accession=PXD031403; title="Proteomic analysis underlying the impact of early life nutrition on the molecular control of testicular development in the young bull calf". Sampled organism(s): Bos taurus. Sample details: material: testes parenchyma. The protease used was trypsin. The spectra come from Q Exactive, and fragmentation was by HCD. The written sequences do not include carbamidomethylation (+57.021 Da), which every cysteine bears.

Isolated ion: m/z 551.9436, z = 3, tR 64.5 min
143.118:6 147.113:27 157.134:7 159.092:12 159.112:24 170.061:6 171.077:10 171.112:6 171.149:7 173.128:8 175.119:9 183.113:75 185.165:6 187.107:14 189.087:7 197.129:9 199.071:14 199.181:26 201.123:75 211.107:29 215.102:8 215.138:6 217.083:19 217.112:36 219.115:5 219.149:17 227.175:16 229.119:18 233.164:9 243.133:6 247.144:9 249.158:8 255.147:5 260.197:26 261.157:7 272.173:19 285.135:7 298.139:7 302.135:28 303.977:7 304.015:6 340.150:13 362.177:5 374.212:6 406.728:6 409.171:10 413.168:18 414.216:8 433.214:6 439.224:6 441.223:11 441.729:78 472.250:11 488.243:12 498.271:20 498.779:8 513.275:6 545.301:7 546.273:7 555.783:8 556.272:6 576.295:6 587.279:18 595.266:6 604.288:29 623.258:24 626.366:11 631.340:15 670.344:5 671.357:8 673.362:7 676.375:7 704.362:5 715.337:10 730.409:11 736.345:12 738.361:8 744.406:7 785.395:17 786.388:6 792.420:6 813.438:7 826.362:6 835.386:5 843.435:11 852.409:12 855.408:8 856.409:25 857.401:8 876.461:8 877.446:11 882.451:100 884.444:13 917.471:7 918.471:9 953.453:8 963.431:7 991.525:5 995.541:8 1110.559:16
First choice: EVESVDLPN[+0.9840]CHLIK
Assignment confidence: 70%
Runners-up: n/a
Assignments: 147.113 y1, 201.123 a2, 211.107 b2-H2O, 229.119 b2, 260.197 y2, 302.135 int(SVD), 340.150 b3-H2O, 433.214 y7-NH3(2+), 441.729 y7(2+), 498.271 y8(2+), 546.273 parent-NH3(3+), 555.783 y9(2+), 623.258 int(PN[+0.9840]CHL), 736.345 int(PN[+0.9840]CHLI), 785.395 y6, 882.451 y7, 995.541 y8, 1110.559 y9